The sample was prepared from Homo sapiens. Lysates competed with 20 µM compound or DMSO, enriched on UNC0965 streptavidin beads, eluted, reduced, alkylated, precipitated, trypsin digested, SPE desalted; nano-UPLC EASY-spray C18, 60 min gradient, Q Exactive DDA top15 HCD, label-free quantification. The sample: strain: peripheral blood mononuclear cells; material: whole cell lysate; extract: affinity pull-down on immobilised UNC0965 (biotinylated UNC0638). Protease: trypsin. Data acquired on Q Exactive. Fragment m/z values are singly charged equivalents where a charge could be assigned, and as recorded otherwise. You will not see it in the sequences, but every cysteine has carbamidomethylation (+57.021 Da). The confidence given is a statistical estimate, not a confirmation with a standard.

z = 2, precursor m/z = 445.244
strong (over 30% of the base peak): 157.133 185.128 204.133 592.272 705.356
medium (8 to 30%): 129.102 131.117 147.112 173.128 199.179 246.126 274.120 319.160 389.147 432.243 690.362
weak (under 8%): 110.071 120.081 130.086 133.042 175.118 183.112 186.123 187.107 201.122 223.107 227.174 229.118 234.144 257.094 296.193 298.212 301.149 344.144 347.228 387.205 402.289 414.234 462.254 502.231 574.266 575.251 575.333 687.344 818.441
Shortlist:
* ALLCLDGK	99%
Elemental formula: C38H68N10O12S
Monoisotopic mass: 888.4739 Da
Protein: Lactotransferrin (LTF, P02788)
Residues: 591-598
Measured neutral mass: 888.473 Da
Specificity: one end was not made by the enzyme
Order not fixed by the main ion series: none
Explained peaks: 129.10 (y1-H2O), 130.09 (y1-NH3), 133.04 (Imm-C(cam)), 147.11 (y1), 157.13 (a2), 185.13 (b2), 186.12 (y2-H2O), 187.11 (y2-NH3), 199.18 (int LL-CO), 201.12 (int LD-CO), 204.13 (y2), 227.17 (int LL), 229.12 (int LD), 246.13 (int LC-CO), 274.12 (int LC), 298.21 (b3), 301.15 (y3-H2O), 319.16 (y3), 387.21 (int LLC), 389.15 (int CLD), 414.23 (y4-H2O), 432.24 (y4), 502.23 (int LCLD), 574.27 (y5-H2O), 575.25 (y5-NH3), 592.27 (y5), 687.34 (y6-H2O), 705.36 (y6), 818.44 (y7)